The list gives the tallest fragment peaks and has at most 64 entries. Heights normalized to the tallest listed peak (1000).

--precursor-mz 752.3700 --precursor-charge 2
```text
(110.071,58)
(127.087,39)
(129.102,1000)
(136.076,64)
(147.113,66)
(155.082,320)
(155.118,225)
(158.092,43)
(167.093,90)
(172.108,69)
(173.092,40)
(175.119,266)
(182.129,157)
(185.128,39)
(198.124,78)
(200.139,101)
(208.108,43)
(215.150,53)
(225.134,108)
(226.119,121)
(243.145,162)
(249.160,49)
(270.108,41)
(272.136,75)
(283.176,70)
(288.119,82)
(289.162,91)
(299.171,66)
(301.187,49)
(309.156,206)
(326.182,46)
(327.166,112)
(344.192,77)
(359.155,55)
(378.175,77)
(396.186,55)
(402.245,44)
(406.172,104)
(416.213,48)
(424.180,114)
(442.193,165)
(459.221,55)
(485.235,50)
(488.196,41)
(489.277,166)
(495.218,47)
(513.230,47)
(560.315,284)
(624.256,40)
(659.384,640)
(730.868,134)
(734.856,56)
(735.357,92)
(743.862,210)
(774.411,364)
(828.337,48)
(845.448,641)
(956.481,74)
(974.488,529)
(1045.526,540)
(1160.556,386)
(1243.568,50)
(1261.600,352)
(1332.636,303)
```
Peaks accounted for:
- 845.448: y(8)
- 659.384: y(6)
- 1045.526: y(10)
- 974.488: y(9)
- 1160.556: y(11)
- 774.411: y(7)
- 1261.600: y(12)
- 155.082: internal AT-H2O
- 1332.636: y(13)
- 560.315: y(5)
- 175.119: y(1)
- 743.862: p-NH3++
- 489.277: y(4)
- 442.193: b(4)-NH3
- 243.145: b(2)
- 226.119: b(2)-NH3
- 327.166: b(3)-NH3
- 225.134: b(2)-H2O
- 289.162: y(2)
- 288.119: internal ATD
- 344.192: b(3)
- 272.136: y(2)-NH3
- 956.481: y(9)-H2O
- 172.108: b(1)
- 359.155: internal ATDA
- 459.221: b(4)
- 215.150: a(2)
- 828.337: b(8)-NH3
- 513.230: b(5)-NH3
- 326.182: b(3)-H2O
- 402.245: y(3)
- 158.092: y(1)-NH3
- 270.108: internal ATD-H2O
- 173.092: internal AT
Best candidate: (+43.01)-KATDAEADVASLNR - probable
Precursor error: -4.7 ppm
Intensity explained: 67%
Bond coverage: 13 of 13

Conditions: Taxonomy: Homo sapiens. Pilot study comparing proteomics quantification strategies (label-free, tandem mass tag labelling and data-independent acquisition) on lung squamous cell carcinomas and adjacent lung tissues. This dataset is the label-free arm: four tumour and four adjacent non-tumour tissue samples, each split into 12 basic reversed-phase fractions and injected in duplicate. Experimental condition: material: lung tissue; clinical group: adjacent non-tumor lung; method: label-free LC-MS/MS, Q Exactive, basic reversed-phase fractionation; fraction: bRPLC fraction 11. Peptides were generated by digestion with trypsin. The fragmentation method was HCD.